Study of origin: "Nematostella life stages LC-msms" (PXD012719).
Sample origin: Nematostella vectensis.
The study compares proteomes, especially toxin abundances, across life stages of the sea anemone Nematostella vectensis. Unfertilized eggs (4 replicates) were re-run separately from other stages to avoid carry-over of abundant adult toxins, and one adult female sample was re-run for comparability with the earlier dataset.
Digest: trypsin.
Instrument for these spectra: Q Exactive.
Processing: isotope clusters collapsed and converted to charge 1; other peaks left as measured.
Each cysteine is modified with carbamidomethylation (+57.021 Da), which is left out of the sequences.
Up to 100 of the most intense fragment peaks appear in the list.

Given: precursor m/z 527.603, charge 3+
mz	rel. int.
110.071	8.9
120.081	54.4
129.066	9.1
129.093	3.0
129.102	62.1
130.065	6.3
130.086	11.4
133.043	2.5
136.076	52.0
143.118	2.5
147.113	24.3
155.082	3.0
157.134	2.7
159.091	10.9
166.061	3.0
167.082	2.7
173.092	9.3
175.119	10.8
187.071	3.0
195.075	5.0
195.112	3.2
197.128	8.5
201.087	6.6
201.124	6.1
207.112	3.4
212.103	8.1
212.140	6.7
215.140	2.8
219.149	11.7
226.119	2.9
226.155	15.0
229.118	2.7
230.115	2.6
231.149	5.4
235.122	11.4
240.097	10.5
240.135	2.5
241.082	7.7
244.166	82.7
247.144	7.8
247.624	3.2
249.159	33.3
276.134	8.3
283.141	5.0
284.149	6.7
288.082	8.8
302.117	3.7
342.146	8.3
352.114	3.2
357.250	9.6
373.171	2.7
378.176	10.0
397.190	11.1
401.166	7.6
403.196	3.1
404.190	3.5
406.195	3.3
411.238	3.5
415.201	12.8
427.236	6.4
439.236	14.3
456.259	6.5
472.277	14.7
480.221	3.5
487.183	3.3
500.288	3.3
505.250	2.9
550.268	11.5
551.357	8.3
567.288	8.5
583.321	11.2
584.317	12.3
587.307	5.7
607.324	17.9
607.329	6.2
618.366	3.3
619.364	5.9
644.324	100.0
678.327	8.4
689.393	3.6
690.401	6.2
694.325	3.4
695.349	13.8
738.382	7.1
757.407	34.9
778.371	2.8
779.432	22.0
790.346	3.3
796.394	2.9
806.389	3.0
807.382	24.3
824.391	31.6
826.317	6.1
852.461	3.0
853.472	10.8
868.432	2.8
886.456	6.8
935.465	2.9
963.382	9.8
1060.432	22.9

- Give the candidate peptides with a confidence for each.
  KYFQQEIGDDLPK, near certain, 99%

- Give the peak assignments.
  * 120.08 = Imm-F
* 129.10 = y1-H2O
* 130.09 = y1-NH3
* 136.08 = Imm-Y
* 147.11 = y1
* 201.12 = int DL-CO
* 226.16 = y2-H2O
* 229.12 = int DL
* 244.17 = y2
* 276.13 = int FQ
* 284.15 = b4(2+)
* 288.08 = int GDD
* 357.25 = y3
* 401.17 = int IGDD
* 404.19 = b6-NH3(2+)
* 411.24 = a3
* 439.24 = b3
* 472.28 = y4
* 550.27 = b4-NH3
* 567.29 = b4
* 587.31 = y5
* 644.32 = y6
* 678.33 = b5-NH3
* 695.35 = b5
* 757.41 = y7
* 796.39 = a6
* 806.39 = b6-H2O
* 824.39 = b6
* 868.43 = y8-H2O
* 886.46 = y8

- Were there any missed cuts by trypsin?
  The peptide has 1, after K1.

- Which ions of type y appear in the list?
  y1, y2, y3, y4, y5, y6, y7 and y8.

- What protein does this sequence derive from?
  phosphoenolpyruvate carboxykinase (GTP) (NEMVEDRAFT_v1g166171, A7S417), residues 598 to 610.

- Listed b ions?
  b3, b4, b5 and b6.